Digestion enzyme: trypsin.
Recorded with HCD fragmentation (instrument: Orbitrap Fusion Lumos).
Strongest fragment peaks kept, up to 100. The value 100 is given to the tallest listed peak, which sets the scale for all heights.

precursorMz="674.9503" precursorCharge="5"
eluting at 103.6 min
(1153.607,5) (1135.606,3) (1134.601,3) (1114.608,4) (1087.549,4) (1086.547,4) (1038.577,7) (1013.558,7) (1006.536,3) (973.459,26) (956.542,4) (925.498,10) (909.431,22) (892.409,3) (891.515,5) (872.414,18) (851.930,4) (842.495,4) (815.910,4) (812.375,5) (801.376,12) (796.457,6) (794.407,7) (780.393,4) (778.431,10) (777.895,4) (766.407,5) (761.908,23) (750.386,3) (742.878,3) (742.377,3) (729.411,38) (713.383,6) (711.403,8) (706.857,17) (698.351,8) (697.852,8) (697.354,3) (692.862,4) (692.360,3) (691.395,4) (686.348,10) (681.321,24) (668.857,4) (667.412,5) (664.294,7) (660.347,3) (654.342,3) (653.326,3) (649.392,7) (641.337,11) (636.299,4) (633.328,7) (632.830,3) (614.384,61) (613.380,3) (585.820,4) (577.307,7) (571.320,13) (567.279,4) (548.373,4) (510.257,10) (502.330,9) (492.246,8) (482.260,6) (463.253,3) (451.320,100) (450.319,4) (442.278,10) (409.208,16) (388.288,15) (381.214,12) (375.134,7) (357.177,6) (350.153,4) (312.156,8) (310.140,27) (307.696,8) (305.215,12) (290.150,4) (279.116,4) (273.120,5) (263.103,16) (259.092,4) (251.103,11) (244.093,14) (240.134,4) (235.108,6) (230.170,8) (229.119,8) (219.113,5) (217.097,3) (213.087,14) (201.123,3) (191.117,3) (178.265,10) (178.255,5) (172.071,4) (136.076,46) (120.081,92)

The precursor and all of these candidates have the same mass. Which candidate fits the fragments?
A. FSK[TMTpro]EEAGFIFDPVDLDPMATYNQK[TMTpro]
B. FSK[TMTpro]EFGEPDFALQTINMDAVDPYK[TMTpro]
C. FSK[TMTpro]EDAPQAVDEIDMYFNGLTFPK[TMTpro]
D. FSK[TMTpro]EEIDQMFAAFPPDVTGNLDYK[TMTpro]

D, that is, FSK[TMTpro]EEIDQMFAAFPPDVTGNLDYK[TMTpro]. Matched fragment ions of the b and y series: 8 for A, 7 for B, 5 for C and 22 for D.

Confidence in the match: 0.99
Assigned peaks:
  451.320 y(1)
  120.081 imm F
  614.384 y(2)
  136.076 imm Y
  729.411 y(3)
  310.140 int PPD
  761.908 y(11)^2+
  706.857 b(9)^2+
  409.208 int PPDV
  213.087 int PD
  244.093 int DQ
  305.215 whole tag
  641.337 b(8)^2+
  778.431 int SK[TMTpro]EE
  925.498 b(5)
  510.257 int PPDVT
  698.351 b(9)-NH3^2+
  307.696 y(2)^2+
  711.403 y(3)-H2O
  312.156 int PDV
  229.119 int ID
  697.852 b(9)-H2O^2+
  1013.558 y(6)
  375.134 int DQM
  1038.577 b(6)
  577.307 b(7)^2+
  796.457 b(4)
  235.108 b(2)
  357.177 int IDQ
  713.383 y(10)^2+
  219.113 int FA
  1153.607 b(7)
  273.120 int TGN
  667.412 b(3)
  567.279 int PPDVTG
  691.395 int K[TMTpro]EE
  842.495 y(4)
  780.393 b(10)^2+
  1114.608 y(7)
  172.071 int GN
  350.153 int MFA
  956.542 y(5)
  815.910 b(11)^2+
  290.150 int FAA
  279.116 int MF
  259.092 int EE
  632.830 b(8)-NH3^2+
  217.097 b(2)-H2O
  191.117 int FA-CO
  1135.606 b(7)-H2O
  463.253 b(5)^2+
  201.123 int VT